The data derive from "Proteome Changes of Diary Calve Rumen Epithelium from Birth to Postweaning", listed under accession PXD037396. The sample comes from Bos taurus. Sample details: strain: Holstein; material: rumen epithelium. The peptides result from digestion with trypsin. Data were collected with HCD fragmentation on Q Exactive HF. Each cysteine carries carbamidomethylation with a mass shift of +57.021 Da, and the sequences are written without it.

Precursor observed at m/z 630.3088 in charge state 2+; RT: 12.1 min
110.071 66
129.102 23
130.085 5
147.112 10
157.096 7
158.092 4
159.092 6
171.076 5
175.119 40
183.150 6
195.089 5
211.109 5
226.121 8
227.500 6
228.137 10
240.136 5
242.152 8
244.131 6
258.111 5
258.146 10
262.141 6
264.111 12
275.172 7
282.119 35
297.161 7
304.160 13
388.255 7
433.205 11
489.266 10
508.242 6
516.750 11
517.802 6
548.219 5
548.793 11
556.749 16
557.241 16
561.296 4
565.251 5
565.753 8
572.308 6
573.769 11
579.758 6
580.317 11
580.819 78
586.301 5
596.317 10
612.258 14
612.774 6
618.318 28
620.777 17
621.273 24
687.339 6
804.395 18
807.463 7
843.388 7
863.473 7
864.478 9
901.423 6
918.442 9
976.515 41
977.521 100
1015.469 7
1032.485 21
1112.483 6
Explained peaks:
175.12: y1
304.16: y2
433.21: y3
561.30: y4
618.32: y5
804.40: y6
918.44: y7
1032.49: y8
516.75: y8^2+
573.77: y9^2+
228.14: b2
158.09: y1-NH3
901.42: y7-NH3
1015.47: y8-NH3
508.24: y8-NH3^2+
565.25: y9-NH3^2+
211.11: b2-NH3
159.09: W immonium
Best candidate: LNNNWGKEER (near certain)
Modified residues: none
Chemical formula: C53H82N18O18
Theoretical neutral mass: 1258.6054 Da
Precursor mass error: -1.9 ppm
Source protein: Galectin (LGALS3, A6QLZ0)
Organism: Bos taurus
Precursor neutral mass: 1258.603 Da
Order not fixed by the main ion series: none